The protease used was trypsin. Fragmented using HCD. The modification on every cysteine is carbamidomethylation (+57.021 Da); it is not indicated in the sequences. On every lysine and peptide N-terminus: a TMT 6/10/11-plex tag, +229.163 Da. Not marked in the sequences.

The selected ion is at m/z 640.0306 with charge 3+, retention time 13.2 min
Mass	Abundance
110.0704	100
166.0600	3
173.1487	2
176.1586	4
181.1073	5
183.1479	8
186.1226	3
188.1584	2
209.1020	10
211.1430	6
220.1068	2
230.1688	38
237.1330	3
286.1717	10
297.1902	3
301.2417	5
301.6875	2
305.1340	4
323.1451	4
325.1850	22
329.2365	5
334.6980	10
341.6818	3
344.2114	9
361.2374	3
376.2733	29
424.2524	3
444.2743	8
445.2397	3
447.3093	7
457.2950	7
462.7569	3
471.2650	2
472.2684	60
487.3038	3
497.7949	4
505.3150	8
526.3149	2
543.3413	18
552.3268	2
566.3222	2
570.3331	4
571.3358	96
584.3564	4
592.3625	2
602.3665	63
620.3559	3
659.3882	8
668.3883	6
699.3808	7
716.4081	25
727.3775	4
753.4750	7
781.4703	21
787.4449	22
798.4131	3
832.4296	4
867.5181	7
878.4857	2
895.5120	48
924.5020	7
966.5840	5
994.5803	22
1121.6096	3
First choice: NQVPINVHANPEK [0.99]
Molecular formula: C79[13C]8H142N22[15N]2O24
Mass error: -7.2 ppm
Share of listed intensity explained: 85%
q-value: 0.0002
Neutral mass: 1917.070 Da
Order not shown by the fragments: none
Fragment ions:
y1: 376.2733
y2: 505.3150
y3: 602.3665
y3++: 301.6875
y4: 716.4081
y5: 787.4449
y6: 924.5020
y6++: 462.7569
b1: 344.2114
b2: 472.2684
b3: 571.3358
b4: 668.3883
b5: 781.4703
b6: 895.5120
b7: 994.5803
b8++: 566.3222
y2-H2O: 487.3038
y3-H2O: 584.3564
y4-NH3: 699.3808
b6-NH3: 878.4857
a2: 444.2743
a3: 543.3413
a5: 753.4750
a6: 867.5181
a7: 966.5840
HA-CO internal: 181.1073
PI-CO internal: 183.1479
HA internal: 209.1020
PI internal: 211.1430
VH internal: 237.1330
HAN internal: 323.1451
QVP internal: 325.1850
VPIN internal: 424.2524
Imm-H: 110.0704
whole tag: 230.1688